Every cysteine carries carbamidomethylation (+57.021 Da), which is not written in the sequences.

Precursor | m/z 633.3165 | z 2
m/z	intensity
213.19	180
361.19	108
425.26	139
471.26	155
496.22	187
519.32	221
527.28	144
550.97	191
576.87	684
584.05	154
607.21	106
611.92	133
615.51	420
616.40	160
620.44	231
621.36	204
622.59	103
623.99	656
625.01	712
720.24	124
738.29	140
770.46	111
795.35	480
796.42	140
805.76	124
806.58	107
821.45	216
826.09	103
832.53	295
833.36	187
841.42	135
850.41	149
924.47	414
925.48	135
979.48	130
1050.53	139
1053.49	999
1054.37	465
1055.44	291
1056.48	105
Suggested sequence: VLEEGIEAYDK
Posterior probability: 0.99
Alternatives: none found
Modifications: none
Elemental formula: C56H88N12O21
Bond coverage: 7 of 10
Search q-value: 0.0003
Order not fixed by the main ion series: I6-E7, Y9-K11
Fragment assignments: b_2+ (213.19); y_3+ (425.26); b_4+ (471.26); y_4+ (496.22); y_9++ (527.28); y_10++ (584.05); p-H2O++ (623.99); y_6+ (738.29); b_7+ (770.46); y_7+ (795.35); y_7+ iso1 (796.42); b_8+ (841.42); y_8+ (924.47); y_8+ iso1 (925.48); y_9+ (1053.49); y_9+ iso1 (1054.37)

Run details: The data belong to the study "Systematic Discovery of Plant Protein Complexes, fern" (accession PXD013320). The sample analysed here came from Ceratopteris richardii. Sample conditions: run type: fraction series; material: frond extract; extract: native extract, size exclusion chromatography. Cleavage enzyme: trypsin. These spectra were measured on Orbitrap Fusion. Expect fragment mass errors of up to 0.5 m/z.